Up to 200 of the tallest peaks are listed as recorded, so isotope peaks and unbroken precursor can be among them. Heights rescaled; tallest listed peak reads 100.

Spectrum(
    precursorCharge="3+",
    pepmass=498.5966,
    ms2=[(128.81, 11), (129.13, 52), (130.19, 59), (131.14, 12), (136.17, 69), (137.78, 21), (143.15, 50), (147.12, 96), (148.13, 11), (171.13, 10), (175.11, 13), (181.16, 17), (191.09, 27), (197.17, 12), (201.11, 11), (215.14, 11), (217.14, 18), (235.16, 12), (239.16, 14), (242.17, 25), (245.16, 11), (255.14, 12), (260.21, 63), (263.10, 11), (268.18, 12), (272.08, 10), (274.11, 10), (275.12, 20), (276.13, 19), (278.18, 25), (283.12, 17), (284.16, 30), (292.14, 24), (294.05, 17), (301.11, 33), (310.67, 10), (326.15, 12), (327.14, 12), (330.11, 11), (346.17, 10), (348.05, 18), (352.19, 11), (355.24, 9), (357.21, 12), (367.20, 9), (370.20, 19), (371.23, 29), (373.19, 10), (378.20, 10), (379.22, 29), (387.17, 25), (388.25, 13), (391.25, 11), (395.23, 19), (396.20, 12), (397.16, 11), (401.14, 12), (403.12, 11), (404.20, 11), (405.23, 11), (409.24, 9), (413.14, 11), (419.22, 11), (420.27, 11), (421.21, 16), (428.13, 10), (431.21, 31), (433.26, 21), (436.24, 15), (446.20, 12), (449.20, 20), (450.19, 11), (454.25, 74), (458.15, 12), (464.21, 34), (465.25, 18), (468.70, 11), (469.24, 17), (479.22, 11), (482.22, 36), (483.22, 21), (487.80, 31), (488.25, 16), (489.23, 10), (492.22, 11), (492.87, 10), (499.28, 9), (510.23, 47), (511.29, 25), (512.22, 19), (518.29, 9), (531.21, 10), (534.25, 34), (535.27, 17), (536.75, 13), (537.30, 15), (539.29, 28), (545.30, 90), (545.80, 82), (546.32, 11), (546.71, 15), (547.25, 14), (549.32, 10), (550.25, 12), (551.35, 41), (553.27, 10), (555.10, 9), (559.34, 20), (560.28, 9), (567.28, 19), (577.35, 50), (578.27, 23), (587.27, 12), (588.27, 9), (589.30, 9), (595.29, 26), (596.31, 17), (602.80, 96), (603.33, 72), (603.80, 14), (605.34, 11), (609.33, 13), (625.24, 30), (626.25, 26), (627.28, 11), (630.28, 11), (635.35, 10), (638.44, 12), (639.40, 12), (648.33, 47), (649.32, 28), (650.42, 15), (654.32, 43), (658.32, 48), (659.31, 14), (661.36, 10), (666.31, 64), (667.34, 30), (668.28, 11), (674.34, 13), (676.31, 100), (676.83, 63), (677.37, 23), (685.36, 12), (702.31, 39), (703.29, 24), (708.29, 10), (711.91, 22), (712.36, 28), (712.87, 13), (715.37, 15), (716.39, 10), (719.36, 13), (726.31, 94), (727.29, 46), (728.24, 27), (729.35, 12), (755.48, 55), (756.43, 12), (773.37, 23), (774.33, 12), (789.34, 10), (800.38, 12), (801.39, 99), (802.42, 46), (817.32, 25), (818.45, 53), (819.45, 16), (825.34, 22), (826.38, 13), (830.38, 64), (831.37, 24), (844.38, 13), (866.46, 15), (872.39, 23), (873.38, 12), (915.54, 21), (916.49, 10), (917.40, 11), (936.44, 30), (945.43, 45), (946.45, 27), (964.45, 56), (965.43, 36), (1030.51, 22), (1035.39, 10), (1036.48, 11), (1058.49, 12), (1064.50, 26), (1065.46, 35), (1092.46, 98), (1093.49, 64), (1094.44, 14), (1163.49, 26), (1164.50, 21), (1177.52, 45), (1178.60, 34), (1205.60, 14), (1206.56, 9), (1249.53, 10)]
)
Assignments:
| m/z | ion |
|---|---|
| 129.13 | y1-H2O |
| 136.17 | imm Y |
| 143.15 | b2 |
| 147.12 | y1 |
| 242.17 | y2-H2O |
| 260.21 | y2 |
| 370.20 | y3-H2O |
| 387.17 | b7(2+) or b4-H2O |
| 388.25 | y3 |
| 405.23 | b4 |
| 487.80 | y8(2+) |
| 545.30 | y9(2+) |
| 551.35 | y4 |
| 602.80 | y10(2+) |
| 650.42 | y5 |
| 674.34 | b12(2+) |
| 676.83 | y11(2+) |
| 711.91 | y12(2+) |
| 773.37 | b7 |
| 774.33 | b7 isotope |
| 818.45 | y7 |
| 819.45 | y7 isotope |
| 844.38 | b8 |
Interpretation: AAFDDRPAVYQIK, near certain, 99%
PTMs: none; Formula: C68H104N18O20; Calculated monoisotopic mass: 1492.7674 Da; Precursor mass error: +0.4 ppm; Share of listed intensity explained: 19%; Bonds covered: 12 of 12; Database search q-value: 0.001

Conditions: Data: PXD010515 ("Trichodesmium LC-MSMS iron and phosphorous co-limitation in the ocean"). Sample source (organism): Trichodesmium erythraeum IMS101. Conditions of this sample: strain: IMS101. The digest was prepared with trypsin. Analysis was carried out on Orbitrap Fusion. Expect fragment mass errors of up to 0.5 m/z.